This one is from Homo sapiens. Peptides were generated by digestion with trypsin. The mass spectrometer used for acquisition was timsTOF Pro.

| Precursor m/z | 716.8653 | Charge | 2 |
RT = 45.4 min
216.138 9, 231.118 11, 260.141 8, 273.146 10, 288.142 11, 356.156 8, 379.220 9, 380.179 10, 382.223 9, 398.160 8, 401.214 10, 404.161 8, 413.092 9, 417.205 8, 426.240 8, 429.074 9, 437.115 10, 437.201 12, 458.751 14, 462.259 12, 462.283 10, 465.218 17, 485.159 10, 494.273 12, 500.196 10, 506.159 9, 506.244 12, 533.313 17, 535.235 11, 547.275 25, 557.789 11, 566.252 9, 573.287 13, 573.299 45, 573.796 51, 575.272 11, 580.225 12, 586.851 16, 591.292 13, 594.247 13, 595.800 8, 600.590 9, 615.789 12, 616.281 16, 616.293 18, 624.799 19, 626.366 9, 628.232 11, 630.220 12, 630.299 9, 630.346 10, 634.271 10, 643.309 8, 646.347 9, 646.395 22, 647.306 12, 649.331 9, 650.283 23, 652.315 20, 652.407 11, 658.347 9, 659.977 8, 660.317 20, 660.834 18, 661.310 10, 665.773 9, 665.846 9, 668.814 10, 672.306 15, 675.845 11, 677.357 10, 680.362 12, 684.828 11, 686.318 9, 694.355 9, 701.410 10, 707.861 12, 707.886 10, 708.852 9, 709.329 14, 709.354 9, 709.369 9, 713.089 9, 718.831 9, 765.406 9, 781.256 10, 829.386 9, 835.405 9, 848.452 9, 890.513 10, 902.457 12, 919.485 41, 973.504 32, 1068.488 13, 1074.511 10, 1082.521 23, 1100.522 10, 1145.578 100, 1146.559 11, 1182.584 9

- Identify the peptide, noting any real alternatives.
    LC[+71.0371]PEASDIATSVR: very strong

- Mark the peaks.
  260.141 (a2); 288.142 (b2); 462.259 (y4); 533.313 (y5); 573.299 (y11²⁺); 573.796 (y11²⁺+i); 646.395 (y6); 660.317 (y12²⁺); 672.306 (b6); 707.861 (precursor-H2O²⁺); 848.452 (y8); 902.457 (y9-NH3); 919.485 (y9); 1145.578 (y11)

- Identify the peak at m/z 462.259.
  The peak at m/z 462.259 is y4: the last 4 residues (TSVR), charge 1+.

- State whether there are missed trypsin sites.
  The peptide contains none.